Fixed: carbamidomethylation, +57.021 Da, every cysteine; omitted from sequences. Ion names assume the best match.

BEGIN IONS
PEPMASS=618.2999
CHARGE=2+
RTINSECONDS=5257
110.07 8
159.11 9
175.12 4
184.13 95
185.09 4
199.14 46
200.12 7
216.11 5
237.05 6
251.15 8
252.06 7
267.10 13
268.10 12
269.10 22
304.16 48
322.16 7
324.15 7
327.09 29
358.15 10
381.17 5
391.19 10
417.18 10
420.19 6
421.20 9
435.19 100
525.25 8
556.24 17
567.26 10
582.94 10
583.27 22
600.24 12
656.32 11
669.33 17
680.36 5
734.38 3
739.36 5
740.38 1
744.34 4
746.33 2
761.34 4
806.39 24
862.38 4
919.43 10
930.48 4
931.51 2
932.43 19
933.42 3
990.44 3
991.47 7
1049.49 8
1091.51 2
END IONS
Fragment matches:
175.12: y1
304.16: y2
556.24: y4
669.33: y5
806.39: y6
1049.49: y8
525.25: y8(2+)
567.26: b5
680.36: b6
932.43: b8
159.11: a2
381.17: int(GWH)
110.07: immonium H
Leading candidate: SVGWHIHDER, probability 0.99
Modified residues: none
Chemical formula: C54H78N18O16
Theoretical neutral mass: 1234.5843 Da
Precursor error: +0.8 ppm
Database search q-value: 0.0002
Precursor neutral mass: 1234.585 Da
Residues the ladder does not order: S1-V2, G3-W4, H7-D8

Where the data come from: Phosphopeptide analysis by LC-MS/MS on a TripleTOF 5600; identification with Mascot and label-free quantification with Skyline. Conditions of this sample: organism: Physcomitrella patens. The protein sample was treated with trypsin for digestion. Acquisition instrument: TripleTOF 5600.